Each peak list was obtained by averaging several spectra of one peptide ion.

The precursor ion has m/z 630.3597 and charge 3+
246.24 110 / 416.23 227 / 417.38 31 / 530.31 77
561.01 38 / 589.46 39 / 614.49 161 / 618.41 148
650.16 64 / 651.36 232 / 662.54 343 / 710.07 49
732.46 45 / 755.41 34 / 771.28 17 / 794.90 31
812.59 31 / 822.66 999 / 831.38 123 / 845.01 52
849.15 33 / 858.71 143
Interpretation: (+304.21)-GIGEAVVEELATLGAR - probable
Modified residues: an iTRAQ 8-plex tag on the N-terminus | Formula: C75[13C]7H141N22[15N]O27 | Monoisotopic mass: 1888.0572 Da | Backbone bonds with an ion: 5 of 15 | From protein: Tropinone reductase homolog At2g29360 (SDR, Q9ZW19)
Ions assigned: 246.24 y2, 416.23 y4, 732.46 b5, 831.38 b6, 651.36 b10 2+, 822.66 b14 2+, 755.41 y15-H2O 2+, 849.15 b15-H2O 2+, 417.38 y4 isotope

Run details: Source organism: Arabidopsis thaliana. MS/MS fragmentation: CID. Fragment m/z values are accurate only to about 0.5.